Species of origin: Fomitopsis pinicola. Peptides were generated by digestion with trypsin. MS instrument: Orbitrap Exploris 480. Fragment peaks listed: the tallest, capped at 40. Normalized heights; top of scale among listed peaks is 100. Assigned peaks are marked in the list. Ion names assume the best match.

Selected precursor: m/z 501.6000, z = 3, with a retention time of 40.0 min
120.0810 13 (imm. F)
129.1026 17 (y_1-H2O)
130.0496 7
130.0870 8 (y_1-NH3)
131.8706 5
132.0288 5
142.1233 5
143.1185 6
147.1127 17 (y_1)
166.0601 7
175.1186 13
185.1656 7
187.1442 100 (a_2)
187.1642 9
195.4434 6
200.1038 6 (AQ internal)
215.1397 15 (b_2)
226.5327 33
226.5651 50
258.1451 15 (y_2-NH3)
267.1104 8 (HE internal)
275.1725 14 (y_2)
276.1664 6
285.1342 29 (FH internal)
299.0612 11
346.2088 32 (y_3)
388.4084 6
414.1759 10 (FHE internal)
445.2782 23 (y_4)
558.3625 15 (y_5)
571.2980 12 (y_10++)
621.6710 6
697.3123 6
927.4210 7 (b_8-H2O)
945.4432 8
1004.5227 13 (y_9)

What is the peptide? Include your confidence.
TIFHETSELVAQK [near certain]

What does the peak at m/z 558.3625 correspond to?
That's y_5 at m/z 558.3625, in other words the last 5 residues (LVAQK), charge 1+.